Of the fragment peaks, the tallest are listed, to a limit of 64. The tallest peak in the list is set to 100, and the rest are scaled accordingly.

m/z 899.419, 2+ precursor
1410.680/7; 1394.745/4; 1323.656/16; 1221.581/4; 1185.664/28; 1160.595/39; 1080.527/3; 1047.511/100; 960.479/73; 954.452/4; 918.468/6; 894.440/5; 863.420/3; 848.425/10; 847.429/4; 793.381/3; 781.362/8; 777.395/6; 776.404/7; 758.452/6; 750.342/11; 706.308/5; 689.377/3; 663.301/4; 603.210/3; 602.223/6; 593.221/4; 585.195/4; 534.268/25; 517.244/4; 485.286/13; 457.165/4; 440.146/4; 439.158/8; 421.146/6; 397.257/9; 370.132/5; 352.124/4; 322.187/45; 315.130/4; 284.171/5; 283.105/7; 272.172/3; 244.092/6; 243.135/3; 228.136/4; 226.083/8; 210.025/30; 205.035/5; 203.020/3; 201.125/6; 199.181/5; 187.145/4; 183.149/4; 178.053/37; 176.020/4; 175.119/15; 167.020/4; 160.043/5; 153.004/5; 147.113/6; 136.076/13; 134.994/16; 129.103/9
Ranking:
1. ENGSSYISPLSEPDFR | 0.99
Mods: none
Molecular formula: C78H116N20O29
Monoisotopic mass: 1796.8217 Da
Intensity explained: 54%
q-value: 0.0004
Order not fixed by the main ion series: E1-N2, G3-S4, S11-E12, P13-D14
Fragment matches:
1410.680/7 y12; 1394.745/4 ?; 1323.656/16 y11; 1221.581/4 ?; 1185.664/28 ?; 1160.595/39 y10; 1080.527/3 ?; 1047.511/100 y9; 960.479/73 y8; 954.452/4 ?; 918.468/6 ?; 894.440/5 ?; 863.420/3 y7; 848.425/10 ?; 847.429/4 ?; 793.381/3 ?; 781.362/8 ?; 777.395/6 ?; 776.404/7 ?; 758.452/6 ?; 750.342/11 y6; 706.308/5 ?; 689.377/3 ?; 663.301/4 ?; 603.210/3 ?; 602.223/6 ?; 593.221/4 ?; 585.195/4 ?; 534.268/25 y4; 517.244/4 y4-NH3; 485.286/13 ?; 457.165/4 b5-H2O; 440.146/4 ?; 439.158/8 ?; 421.146/6 ?; 397.257/9 ?; 370.132/5 b4-H2O; 352.124/4 ?; 322.187/45 y2; 315.130/4 ?; 284.171/5 ?; 283.105/7 b3-H2O; 272.172/3 ?; 244.092/6 b2; 243.135/3 ?; 228.136/4 ?; 226.083/8 b2-H2O; 210.025/30 ?; 205.035/5 ?; 203.020/3 ?; 201.125/6 int. IS; 199.181/5 ?; 187.145/4 ?; 183.149/4 ?; 178.053/37 ?; 176.020/4 ?; 175.119/15 y1; 167.020/4 ?; 160.043/5 ?; 153.004/5 ?; 147.113/6 ?; 136.076/13 immonium Y; 134.994/16 ?; 129.103/9 ?

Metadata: The study's record names Chlamydomonas reinhardtii and Saccharomyces cerevisiae. Recorded for this sample: material: cell lysate; medium: full medium with 2% glucose; extract: GFP-Trap co-immunoprecipitation, on-bead tryptic digest. Digestion: trypsin. Spectrometer: Q Exactive HF. Fragment peaks have been charge-reduced to 1+ wherever their charge could be determined.